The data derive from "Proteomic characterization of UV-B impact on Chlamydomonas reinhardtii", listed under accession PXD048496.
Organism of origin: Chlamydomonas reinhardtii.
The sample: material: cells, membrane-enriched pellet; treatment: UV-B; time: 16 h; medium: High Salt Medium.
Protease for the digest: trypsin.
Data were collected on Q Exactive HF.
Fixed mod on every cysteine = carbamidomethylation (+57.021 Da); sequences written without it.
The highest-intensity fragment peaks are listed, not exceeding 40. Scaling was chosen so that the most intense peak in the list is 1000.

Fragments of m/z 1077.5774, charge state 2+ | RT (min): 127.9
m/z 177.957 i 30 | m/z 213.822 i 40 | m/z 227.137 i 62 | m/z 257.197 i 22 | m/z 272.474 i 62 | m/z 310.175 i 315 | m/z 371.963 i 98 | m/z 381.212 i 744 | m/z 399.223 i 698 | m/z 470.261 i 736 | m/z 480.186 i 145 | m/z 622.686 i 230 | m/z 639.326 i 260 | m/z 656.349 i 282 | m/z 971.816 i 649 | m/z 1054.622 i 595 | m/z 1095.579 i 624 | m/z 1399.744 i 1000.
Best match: [+27.9949]-VVTAAWVNDLLAQELDQLK - 40%
Precursor neutral mass: 2153.140 Da
Assigned peaks: 227.137 is b2; 310.175 is b3-H2O; 381.212 is b4-H2O; 399.223 is b4; 470.261 is b5; 656.349 is b6; 1399.744 is y12